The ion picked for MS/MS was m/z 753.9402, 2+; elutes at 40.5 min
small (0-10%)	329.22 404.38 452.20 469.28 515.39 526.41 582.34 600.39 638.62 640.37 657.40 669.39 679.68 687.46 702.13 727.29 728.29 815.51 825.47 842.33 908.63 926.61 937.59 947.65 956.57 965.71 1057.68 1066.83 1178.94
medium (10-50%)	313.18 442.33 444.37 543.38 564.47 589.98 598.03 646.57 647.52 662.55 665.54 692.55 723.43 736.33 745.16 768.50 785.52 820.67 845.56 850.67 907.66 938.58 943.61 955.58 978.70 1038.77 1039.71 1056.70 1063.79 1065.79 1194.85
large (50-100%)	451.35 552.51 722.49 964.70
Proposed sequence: NVVMVNQGLTK[+304.2071] (99%)
PTMs: a TMTpro tag on K11; Explained intensity: 67%; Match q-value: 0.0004; Protein: G2/mitotic-specific cyclin-B1 (CCNB1, P14635); Organism: Homo sapiens; Order not fixed by the main ion series: N1-V3
Peaks accounted for:
mz,ion
313.18,b3
444.37,b4
451.35,y1
452.20,y1 isotope
515.39,a5
526.41,b5-NH3
543.38,b5
552.51,y2
598.03,y8++
638.62,y9-H2O++
640.37,b6-NH3
647.52,y9++ or y3-H2O
657.40,b6
665.54,y3
722.49,y4
723.43,y4 isotope
745.16,precursor-H2O++
768.50,b7-NH3
785.52,b7
825.47,b8-NH3
850.67,y5
937.59,b9-H2O
938.58,b9-NH3
947.65,y6-NH3
955.58,b9
956.57,b9 isotope
964.70,y6
965.71,y6 isotope
1039.71,b10-NH3
1056.70,b10
1057.68,b10 isotope
1063.79,y7
1194.85,y8

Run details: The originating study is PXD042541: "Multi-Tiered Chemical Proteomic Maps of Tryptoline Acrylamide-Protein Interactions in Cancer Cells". The specimen is from Homo sapiens. The study maps protein targets of stereochemically defined, alkyne-tagged tryptoline acrylamide electrophiles (stereoprobes) in human cancer cells. It combines protein-directed and cysteine-directed activity-based protein profiling of compound-treated cells. Each run appears to combine several compound treatments in one multiplexed sample. Conditions of this sample: strain: Ramos; material: cells. Protein cleavage by trypsin. Ion dissociation was performed by CID. Fragments were measured at unit resolution, so match them within 0.5 m/z.